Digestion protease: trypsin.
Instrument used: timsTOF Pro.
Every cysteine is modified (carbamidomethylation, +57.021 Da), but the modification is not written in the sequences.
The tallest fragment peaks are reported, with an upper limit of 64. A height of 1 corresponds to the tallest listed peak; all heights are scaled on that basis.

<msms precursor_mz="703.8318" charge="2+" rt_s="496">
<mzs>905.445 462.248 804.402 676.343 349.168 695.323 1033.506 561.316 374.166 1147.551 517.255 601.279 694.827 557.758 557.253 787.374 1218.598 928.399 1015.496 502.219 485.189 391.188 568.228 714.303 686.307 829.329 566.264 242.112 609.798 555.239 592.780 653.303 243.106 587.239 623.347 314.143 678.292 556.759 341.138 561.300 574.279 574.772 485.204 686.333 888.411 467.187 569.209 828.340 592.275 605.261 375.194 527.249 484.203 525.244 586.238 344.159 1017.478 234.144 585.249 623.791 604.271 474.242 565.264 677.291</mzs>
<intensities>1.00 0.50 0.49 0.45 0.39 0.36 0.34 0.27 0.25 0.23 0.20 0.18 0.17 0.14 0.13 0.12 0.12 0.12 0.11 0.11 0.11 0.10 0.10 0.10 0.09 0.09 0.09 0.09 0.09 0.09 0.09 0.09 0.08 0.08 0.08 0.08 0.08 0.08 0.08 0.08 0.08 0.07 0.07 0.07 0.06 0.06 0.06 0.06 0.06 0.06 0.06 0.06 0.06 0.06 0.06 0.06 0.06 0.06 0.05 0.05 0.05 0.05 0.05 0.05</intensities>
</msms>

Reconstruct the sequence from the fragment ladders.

From precursor m/z 703.8318 and charge 2+, the neutral mass comes to 1405.649 Da.

Stepping through the y ions from the C-terminus, beginning from water plus a proton (19.018):
y2 234.144: +215.126 = a gap that could be K + S
y3 349.168: +115.024 = D
y4 462.248: +113.080 = L/I
y5 561.316: +99.068 = V
y6 676.343: +115.027 = D
y7 804.402: +128.059 = Q
y8 905.445: +101.043 = T
y9 1033.506: +128.061 = Q
y10 1147.551: +114.045 = N
y11 1218.598: +71.047 = A
Intact peptide (MH+) less the final y ion: 188.06 = a gap that could be G + M

b ions: N-terminus first, starting mass one proton (1.007):
b 374.166: +373.159 = an unresolved gap
b 502.219: +128.053 = Q

Sequence with mass gaps: [188.06]ANQTQDVLD[215.126]. Mass does not tell L from I, so L stands for either.

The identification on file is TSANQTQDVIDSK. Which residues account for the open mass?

- TS: calculated 188.080, observed 188.06
- SK: calculated 215.127, observed 215.126
Calculated mass 1405.669 Da; observed 1405.649 Da.

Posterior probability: 0.99
Peak annotations:
905.45  y(8)
462.25  y(4)
804.40  y(7)
676.34  y(6)
349.17  y(3)
695.32  prec-NH3^2
1033.51  y(9)
561.32  y(5)
374.17  b(4)
1147.55  y(10)
517.26  y(9)^2
601.28  y(11)-NH3^2
694.83  prec-H2O^2
787.37  y(7)-NH3
1218.60  y(11)
928.40  b(9)-NH3
1015.50  y(9)-H2O
502.22  b(5)
714.30  b(7)-NH3
829.33  b(8)-NH3
242.11  b(3)-H2O
609.80  y(11)^2
653.30  y(12)^2
243.11  int(NQ)
314.14  int(ANQ)
574.28  y(10)^2
485.20  b(5)-NH3
888.41  y(8)-NH3
828.34  b(8)-H2O
484.20  b(5)-H2O
586.24  b(6)-NH3
234.14  y(2)
585.25  b(6)-H2O
565.26  y(10)-H2O^2